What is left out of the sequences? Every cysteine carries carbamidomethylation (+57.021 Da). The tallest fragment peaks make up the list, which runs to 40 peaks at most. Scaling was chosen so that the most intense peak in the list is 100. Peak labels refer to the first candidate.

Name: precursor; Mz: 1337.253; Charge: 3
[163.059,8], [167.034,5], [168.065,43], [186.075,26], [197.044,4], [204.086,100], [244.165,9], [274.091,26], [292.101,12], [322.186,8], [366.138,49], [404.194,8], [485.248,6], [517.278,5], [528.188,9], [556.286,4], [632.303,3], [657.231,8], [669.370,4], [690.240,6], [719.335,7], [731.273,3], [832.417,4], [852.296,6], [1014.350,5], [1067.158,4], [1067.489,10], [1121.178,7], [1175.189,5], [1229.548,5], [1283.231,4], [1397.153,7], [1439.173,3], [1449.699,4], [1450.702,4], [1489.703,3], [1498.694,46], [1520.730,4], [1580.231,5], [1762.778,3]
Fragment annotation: 244.165 = y2+; 404.194 = y3+; 517.278 = y4+; 632.303 = y5+; 719.335 = y6+; 832.417 = y7+; 1449.699 = y13+; 1520.730 = y14+; 322.186 = b3+; 485.248 = b4+; 556.286 = b5+; 669.370 = b6+; 168.065 = ox HexNAc-2H2O; 186.075 = ox HexNAc-H2O; 204.086 = ox HexNAc; 366.138 = ox HexHexNAc; 528.188 = ox Hex2HexNAc; 1067.158 = Y2+++; 1121.178 = Y3+++; 1175.189 = Y4+++; 1397.153 = Y0++; 1498.694 = Y1++; 1067.489 = Y2+++ isotope; 1450.702 = y13+ isotope
Plausible peptides:
1. AIHYALNCCGLAGGVEQFISDICPK plus an N-glycan near 1216 Da; its composition is open (good)

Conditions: The peptides result from digestion with trypsin. Ions fragmented via HCD.